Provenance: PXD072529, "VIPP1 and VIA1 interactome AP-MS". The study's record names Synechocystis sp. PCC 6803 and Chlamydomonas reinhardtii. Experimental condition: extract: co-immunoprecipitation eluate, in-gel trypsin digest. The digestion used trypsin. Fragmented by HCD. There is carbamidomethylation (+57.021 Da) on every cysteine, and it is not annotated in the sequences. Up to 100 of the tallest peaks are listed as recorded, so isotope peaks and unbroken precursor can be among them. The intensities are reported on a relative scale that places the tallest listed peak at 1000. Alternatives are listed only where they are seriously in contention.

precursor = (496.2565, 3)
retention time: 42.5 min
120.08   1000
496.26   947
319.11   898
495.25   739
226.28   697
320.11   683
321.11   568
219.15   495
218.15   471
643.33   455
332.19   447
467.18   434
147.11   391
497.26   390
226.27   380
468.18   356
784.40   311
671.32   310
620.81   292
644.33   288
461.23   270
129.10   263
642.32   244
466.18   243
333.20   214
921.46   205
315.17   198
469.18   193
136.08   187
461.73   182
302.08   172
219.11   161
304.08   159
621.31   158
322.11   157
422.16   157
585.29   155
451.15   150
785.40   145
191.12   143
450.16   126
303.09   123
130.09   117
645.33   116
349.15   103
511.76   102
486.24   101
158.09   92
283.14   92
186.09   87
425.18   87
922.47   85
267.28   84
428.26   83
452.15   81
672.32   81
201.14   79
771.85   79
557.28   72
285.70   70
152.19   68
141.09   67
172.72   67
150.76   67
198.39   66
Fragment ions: y4 (486.24); y5 (557.28); y6 (671.32); y7 (784.40); y8 (921.46); y8++ (461.23); y9++ (511.76); y10++ (585.29); y11++ (620.81); y1-NH3 (158.09); a2 (219.15); parent+++ (496.26); imm. F (120.08); y8++ isotope (461.73); y11++ isotope (621.31); y6 isotope (672.32); y7 isotope (785.40); y8 isotope (922.47)
Call: VFAFTHLNAHSSR
Confidence: confident
Modifications: none; Precursor mass error: -0.0 ppm; Organism: Chlamydomonas reinhardtii; Observed mass: 1485.748 Da; Stretches of unproven order: V1-F2, H10-R13